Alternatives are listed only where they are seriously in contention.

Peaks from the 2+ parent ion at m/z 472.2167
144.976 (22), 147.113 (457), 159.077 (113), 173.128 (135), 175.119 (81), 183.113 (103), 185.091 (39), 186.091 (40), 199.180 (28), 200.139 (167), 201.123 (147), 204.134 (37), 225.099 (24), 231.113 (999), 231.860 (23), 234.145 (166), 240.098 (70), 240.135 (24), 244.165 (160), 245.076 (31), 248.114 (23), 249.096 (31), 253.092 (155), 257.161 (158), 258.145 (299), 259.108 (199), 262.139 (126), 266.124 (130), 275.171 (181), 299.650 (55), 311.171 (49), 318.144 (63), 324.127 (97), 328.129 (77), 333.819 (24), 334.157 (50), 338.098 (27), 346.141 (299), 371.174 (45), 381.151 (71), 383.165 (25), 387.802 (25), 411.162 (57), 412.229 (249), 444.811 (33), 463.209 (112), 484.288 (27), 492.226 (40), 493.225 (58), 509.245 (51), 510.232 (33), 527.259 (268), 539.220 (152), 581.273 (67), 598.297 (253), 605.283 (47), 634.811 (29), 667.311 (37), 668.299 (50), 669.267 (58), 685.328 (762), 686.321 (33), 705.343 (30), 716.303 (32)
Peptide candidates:
- (pyro)-QFSADHQK: 0.99
Formula: C41H58N12O14
Calculated monoisotopic mass: 942.4195 Da
Explained intensity: 71%
Neutral mass: 942.419 Da
Stretches of unproven order: Q1-F2
Interpreted peaks:
* 147.113 = y1
* 275.171 = y2
* 412.229 = y3
* 527.259 = y4
* 598.297 = y5
* 299.650 = y5^2
* 685.328 = y6
* 259.108 = b2
* 346.141 = b3
* 669.267 = b6
* 257.161 = y2-H2O
* 258.145 = y2-NH3
* 509.245 = y4-H2O
* 510.232 = y4-NH3
* 581.273 = y5-NH3
* 667.311 = y6-H2O
* 668.299 = y6-NH3
* 334.157 = y6-H2O^2
* 328.129 = b3-H2O
* 231.113 = a2
* 318.144 = a3
* 463.209 = p-H2O^2
* 159.077 = SA internal
* 225.099 = DH-CO internal
* 253.092 = DH internal
* 266.124 = HQ internal
* 381.151 = DHQ internal
* 411.162 = SADH internal

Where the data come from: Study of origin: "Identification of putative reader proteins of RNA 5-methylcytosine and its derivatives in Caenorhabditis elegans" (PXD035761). The sample comes from Caenorhabditis elegans. Experimental condition: material: whole worm lysate, RNA bait pulldown; time: gravid adult; medium: NGM plates with E. coli HB101. Proteolysis was carried out with trypsin. Acquisition instrument: Q Exactive. Where isotope peaks gave a fragment's charge, it was converted to its singly charged m/z.